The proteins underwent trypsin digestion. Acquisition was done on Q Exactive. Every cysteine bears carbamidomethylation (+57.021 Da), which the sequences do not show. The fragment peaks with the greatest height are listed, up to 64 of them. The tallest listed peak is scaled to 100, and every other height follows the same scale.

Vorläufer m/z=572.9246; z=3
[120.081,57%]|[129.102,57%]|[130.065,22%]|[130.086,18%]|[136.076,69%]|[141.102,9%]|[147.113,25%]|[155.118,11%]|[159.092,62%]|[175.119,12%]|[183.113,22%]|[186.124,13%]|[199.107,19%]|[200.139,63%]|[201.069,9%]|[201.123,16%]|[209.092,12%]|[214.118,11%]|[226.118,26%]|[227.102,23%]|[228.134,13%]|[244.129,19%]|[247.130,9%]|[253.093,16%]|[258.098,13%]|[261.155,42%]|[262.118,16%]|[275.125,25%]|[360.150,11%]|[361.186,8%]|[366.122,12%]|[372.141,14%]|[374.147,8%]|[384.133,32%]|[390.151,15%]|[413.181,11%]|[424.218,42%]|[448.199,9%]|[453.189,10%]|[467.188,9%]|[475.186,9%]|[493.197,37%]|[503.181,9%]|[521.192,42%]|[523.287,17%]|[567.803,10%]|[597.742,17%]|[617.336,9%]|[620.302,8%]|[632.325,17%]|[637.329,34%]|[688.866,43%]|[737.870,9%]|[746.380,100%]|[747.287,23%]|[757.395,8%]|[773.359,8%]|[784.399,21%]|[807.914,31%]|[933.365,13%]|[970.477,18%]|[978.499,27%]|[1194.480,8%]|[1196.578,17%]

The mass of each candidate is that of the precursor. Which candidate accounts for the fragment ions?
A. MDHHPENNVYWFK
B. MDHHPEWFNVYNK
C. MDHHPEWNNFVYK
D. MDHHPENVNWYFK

It's B: MDHHPEWFNVYNK. Matching the b and y ions to the spectrum gives 7 for A, 16 for B, 10 for C and 7 for D.

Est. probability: 99%
Labelled peaks: 136.076: imm. Y, 159.092: imm. W, 129.102: y1-H2O, 120.081: imm. F, 261.155: y2, 521.192: b4, 424.218: y3, 493.197: a4, 637.329: y5, 384.133: b3, 275.125: int. HH, 147.113: y1, 747.287: b6, 227.102: int. PE, 784.399: y6, 199.107: int. PE-CO, 244.129: y2-NH3, 130.086: y1-NH3, 970.477: y7, 597.742: b9++, 523.287: y4, 1196.578: y9, 262.118: int. FN, 253.093: int. DH, 390.151: int. DHH, 186.124: int. NV-CO, 933.365: b7, 366.122: b3-H2O, 209.092: int. PE-H2O, 214.118: int. NV, 413.181: int. PEW, 467.188: b7++, 448.199: int. WFN, 247.130: int. HH-CO, 503.181: b4-H2O, 620.302: y5-NH3, 374.147: b6++, 773.359: int. PEWFNV, 1194.480: b9, 361.186: int. FNV